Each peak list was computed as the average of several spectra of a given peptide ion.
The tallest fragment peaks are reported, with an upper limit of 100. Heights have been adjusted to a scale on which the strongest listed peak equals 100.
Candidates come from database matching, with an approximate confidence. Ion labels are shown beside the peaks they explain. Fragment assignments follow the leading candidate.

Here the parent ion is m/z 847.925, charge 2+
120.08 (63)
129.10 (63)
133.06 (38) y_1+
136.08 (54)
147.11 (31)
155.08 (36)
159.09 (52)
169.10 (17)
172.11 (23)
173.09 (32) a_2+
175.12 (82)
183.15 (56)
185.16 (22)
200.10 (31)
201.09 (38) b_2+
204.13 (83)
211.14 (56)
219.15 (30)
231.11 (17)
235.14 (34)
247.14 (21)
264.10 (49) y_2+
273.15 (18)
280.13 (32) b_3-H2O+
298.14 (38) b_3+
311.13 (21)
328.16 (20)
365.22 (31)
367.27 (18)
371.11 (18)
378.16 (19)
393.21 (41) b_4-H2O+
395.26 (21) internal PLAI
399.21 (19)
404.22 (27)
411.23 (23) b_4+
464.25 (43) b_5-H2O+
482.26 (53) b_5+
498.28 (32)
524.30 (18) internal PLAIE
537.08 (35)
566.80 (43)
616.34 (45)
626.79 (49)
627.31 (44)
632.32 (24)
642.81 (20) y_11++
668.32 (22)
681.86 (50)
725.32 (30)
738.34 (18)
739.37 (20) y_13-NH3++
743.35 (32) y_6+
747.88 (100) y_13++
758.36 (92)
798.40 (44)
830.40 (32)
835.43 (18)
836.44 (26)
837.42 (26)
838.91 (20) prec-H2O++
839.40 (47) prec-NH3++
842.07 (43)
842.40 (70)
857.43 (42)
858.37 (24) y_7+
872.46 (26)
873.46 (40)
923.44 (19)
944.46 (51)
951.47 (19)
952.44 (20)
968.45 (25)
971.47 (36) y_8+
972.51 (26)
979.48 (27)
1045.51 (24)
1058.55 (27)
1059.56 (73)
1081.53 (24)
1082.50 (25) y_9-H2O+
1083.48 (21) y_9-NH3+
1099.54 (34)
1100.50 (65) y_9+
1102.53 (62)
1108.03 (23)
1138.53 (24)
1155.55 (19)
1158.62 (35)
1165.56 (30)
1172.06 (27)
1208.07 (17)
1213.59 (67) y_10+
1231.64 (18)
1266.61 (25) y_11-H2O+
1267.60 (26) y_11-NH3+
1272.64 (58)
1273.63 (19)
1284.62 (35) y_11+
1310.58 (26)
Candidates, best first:
- EAPLAIELDHDKVMN - 99%
Mods: none; From protein: Large ribosomal subunit protein bL25 (rplY, P68919); Organism: Escherichia coli; Order not shown by the fragments: E1-A2, H10-V13

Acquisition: Material from Escherichia coli was analysed. Fragmentation method: HCD.